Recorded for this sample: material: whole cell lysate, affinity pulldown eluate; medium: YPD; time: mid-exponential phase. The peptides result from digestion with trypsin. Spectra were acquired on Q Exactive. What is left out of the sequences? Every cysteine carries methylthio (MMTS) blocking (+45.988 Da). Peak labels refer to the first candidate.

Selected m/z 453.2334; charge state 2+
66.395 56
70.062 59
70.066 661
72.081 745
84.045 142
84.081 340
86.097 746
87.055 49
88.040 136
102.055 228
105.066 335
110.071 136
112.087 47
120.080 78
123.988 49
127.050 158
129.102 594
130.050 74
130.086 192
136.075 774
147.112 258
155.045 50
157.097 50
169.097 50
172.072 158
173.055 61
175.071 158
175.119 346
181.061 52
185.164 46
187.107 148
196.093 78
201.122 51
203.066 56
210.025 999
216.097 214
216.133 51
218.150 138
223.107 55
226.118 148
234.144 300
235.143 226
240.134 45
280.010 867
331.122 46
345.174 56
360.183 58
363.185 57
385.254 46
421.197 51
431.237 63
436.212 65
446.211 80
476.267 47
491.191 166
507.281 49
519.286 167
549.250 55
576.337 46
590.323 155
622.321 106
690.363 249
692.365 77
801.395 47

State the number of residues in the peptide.
Residues: 8.

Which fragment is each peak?
147.112 -> y1; 234.144 -> y2; 363.185 -> y3; 476.267 -> y4; 690.363 -> y6; 216.097 -> b2; 331.122 -> b3; 129.102 -> y1-18; 130.086 -> y1-17; 216.133 -> y2-18; 345.174 -> y3-18; 801.395 -> y7-17; 72.081 -> V immonium; 84.045 -> E-18 immonium; 84.081 -> K-17 immonium; 86.097 -> L/I immonium; 88.040 -> D immonium; 102.055 -> E immonium

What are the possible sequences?
SQDVLESK
Posterior probability: 0.99

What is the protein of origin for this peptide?
ATP-dependent helicase FUN30 (FUN30, P31380), residues 1103 to 1110.

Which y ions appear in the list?
y1, y2, y3, y4 and y6.

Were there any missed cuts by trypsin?
No site was missed.